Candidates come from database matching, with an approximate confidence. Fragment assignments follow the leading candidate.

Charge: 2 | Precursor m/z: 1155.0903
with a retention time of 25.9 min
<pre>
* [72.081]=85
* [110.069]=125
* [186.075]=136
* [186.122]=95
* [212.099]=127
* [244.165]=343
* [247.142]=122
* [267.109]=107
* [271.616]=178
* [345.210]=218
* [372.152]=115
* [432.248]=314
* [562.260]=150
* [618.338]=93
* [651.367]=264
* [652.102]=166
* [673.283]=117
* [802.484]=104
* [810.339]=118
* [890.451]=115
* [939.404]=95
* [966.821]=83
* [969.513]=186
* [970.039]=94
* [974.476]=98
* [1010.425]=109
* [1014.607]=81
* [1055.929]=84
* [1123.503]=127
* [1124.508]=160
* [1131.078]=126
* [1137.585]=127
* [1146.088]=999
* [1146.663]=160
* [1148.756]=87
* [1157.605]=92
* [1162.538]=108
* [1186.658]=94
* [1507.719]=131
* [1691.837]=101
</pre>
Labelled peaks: {"1146.088": "precursor-H2O 2+", "244.165": "y2", "432.248": "y4", "345.210": "y3", "969.513": "y19 2+", "1124.508": "b11 13C", "562.260": "b11 2+", "1507.719": "b15", "212.099": "internal NP", "1123.503": "b11", "110.069": "imm. H", "810.339": "b8", "673.283": "b7", "372.152": "b4", "1010.425": "b10", "1162.538": "b12-H2O", "267.109": "internal HE", "1691.837": "b17", "974.476": "b20-NH3 2+", "939.404": "b9", "1186.658": "y12", "618.338": "y6", "72.081": "imm. V", "1014.607": "y10"}
Call: EGANPGFHEAIGDVLALSVSTPK
Est. probability: 99%
Elemental formula: C102H161N27O34
Protein's organism: Equus caballus

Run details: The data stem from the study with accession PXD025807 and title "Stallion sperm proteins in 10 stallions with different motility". The sample comes from Equus caballus. Experimental condition: material: spermatozoa; method: reversed-phase UHPLC, positive ESI, Q-TOF, auto MS/MS, label-free. Protein cleavage by trypsin. The technique used to fragment the peptides was CID.